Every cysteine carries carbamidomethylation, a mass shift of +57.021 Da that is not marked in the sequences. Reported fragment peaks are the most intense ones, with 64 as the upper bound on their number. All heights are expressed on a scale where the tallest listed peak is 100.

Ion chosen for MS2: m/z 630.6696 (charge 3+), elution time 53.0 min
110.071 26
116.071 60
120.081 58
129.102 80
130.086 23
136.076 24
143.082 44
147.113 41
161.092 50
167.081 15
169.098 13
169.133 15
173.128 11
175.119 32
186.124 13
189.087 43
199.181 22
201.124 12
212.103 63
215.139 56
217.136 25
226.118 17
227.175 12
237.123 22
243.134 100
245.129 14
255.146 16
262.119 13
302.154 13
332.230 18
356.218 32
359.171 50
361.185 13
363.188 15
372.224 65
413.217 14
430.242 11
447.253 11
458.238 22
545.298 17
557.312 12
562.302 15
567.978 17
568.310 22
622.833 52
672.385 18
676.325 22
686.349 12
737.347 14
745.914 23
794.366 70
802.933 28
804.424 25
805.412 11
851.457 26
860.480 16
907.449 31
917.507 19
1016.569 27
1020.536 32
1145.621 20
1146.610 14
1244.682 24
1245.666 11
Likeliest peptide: STPNFVVEVIKNDDGKK - 0.99
Elemental formula: C83H136N22O28 | Calculated monoisotopic mass: 1888.9894 Da | Mass error: -1.3 ppm | Share of listed intensity explained: 42% | Cleavages seen: 13 of 16
Matched peaks: 120.081 immonium F | 129.102 y1-H2O | 130.086 y1-NH3 | 147.113 y1 | 161.092 a2 | 189.087 b2 | 332.230 y3 | 359.171 internal PNF | 361.185 internal NFV | 447.253 y4 | 458.238 internal PNFV | 567.978 y15+++ | 568.310 y15+++ M+1 | 622.833 y11++ | 672.385 y12++ | 676.325 y6 | 686.349 internal PNFVVE | 745.914 y13++ | 802.933 y14++ | 804.424 y7 | 851.457 y15++ | 917.507 y8 | 1016.569 y9 | 1145.621 y10 | 1244.682 y11

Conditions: The sample material stems from Homo sapiens. The sample: material: liver tissue; method: LC-MS/MS, Q Exactive HF. Fragmentation was done with HCD.